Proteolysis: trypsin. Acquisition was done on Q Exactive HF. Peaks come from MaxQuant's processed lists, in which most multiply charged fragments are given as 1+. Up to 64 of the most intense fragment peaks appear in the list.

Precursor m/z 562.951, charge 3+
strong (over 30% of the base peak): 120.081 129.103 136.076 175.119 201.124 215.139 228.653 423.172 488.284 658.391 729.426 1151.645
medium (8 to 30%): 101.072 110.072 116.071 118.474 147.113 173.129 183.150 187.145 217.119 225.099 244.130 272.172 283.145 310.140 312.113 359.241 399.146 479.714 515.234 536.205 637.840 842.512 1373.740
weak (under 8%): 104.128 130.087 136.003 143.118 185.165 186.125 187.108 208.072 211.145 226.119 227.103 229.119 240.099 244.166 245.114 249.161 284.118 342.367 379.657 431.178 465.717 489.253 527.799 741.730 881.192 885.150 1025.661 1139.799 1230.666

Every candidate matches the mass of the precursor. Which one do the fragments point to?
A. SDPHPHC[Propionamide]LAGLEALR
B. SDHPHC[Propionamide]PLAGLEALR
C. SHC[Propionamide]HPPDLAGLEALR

SHC[Propionamide]HPPDLAGLEALR, labeled C. Matches among the b and y ions: 9 for A, 9 for B and 14 for C.

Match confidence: fairly high
Interpreted peaks: [(110.072, "imm H"), (175.119, "y1"), (201.124, "int(DL-CO)"), (225.099, "b2"), (229.119, "int(DL)"), (284.118, "int(HC[Propionamide]-CO)"), (310.140, "int(PPD)"), (312.113, "int(HC[Propionamide])"), (359.241, "y3"), (399.146, "b3"), (423.172, "b7^2"), (479.714, "b8^2"), (488.284, "y4"), (515.234, "b9^2"), (527.799, "y10^2"), (536.205, "b4"), (658.391, "y6"), (729.426, "y7"), (842.512, "y8"), (1151.645, "y11")]